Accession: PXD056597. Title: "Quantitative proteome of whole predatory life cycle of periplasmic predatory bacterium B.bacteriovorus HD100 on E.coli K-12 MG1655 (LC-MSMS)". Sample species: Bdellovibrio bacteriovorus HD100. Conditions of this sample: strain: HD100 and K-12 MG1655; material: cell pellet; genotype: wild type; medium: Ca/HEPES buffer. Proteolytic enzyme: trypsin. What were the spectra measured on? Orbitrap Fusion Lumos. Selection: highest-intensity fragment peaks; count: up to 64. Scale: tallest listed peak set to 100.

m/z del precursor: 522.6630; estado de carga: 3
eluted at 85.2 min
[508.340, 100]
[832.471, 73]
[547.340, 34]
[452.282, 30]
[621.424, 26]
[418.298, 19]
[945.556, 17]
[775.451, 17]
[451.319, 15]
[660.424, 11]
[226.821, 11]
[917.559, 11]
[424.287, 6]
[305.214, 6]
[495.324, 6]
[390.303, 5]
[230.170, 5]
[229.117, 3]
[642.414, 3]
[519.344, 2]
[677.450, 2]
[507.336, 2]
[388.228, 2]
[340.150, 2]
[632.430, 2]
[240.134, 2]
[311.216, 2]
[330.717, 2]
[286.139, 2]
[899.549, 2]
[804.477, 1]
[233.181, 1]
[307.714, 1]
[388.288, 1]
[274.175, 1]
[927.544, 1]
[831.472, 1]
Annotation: 451.32: y_1 +K(+304.21), 508.34: y_2 +G, 621.42: y_3 +L, 311.22: y_3²⁺, 418.30: b_1 +(+304.21)-L, 547.34: b_2 +E, 660.42: b_3 +L, 775.45: b_4 +D, 832.47: b_5 +G, 945.56: b_6 +L, 642.41: b_3-H2O, 927.54: b_6-H2O, 390.30: a_1, 519.34: a_2, 632.43: a_3, 804.48: a_5, 917.56: a_6, 229.12: internal LD, 286.14: internal LDG, 305.21: intact tag
Peptide: (+304.21)-LELDGLLGK(+304.21)
Probability correct: 50%
Runners-up: (+304.21)-LELDGILGK(+304.21) - 50%
Leucine and isoleucine cannot be told apart here.